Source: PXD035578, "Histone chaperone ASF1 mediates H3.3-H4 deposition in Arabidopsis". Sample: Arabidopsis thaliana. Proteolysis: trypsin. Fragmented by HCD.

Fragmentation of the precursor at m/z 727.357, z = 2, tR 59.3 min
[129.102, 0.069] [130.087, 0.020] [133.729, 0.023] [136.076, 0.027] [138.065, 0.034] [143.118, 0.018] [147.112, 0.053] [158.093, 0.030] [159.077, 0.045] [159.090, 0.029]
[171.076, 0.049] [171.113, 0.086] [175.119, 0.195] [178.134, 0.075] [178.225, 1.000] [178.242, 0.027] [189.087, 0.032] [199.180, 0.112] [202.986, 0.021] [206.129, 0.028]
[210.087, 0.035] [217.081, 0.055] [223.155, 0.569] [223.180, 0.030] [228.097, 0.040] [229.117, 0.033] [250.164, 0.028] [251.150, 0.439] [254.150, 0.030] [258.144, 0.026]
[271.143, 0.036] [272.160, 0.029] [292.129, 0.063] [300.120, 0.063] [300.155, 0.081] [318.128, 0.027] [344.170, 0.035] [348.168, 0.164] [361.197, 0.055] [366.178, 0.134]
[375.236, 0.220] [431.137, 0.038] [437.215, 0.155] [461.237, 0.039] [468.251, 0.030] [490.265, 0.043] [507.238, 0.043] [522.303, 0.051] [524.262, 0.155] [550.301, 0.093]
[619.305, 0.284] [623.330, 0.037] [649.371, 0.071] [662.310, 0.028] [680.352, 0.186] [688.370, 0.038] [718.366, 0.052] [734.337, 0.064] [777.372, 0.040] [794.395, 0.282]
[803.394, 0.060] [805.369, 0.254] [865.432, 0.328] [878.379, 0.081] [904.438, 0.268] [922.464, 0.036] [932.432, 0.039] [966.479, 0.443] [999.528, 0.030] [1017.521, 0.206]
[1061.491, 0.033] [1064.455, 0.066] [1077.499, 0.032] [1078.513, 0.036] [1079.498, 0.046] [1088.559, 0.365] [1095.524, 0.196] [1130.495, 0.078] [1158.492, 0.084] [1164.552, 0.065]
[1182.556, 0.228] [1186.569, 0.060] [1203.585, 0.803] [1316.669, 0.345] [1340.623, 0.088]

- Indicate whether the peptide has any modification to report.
  None.

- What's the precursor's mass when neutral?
  (m/z − 1.00728) × 2 = 1452.699 Da.

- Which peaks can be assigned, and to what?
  {"y1": 175.119, "y2": 361.197, "y3": 524.262, "y4": 623.330, "y5": 680.352, "y6": 794.395, "y7": 865.432, "y8": 966.479, "y9": 1095.524, "y10": 1182.556, "y12": 1340.623, "b2": 171.113, "b3": 272.160, "y1-NH3": 158.093, "y2-NH3": 344.170, "y3-NH3": 507.238, "y6-NH3": 777.372, "y10-H2O": 1164.552, "b3-H2O": 254.150, "a2": 143.118, "int(NGV)": 271.143, "int(TSE-H2O)": 300.120, "int(TSE)": 318.128, "Imm-Y": 136.076, "Imm-W": 159.090}

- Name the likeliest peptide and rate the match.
  LGTSETANGVYWR
Conf.: almost certain

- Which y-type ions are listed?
  y1, y2, y3, y4, y5, y6, y7, y8, y9, y10 and y12.

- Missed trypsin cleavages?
  No missed sites.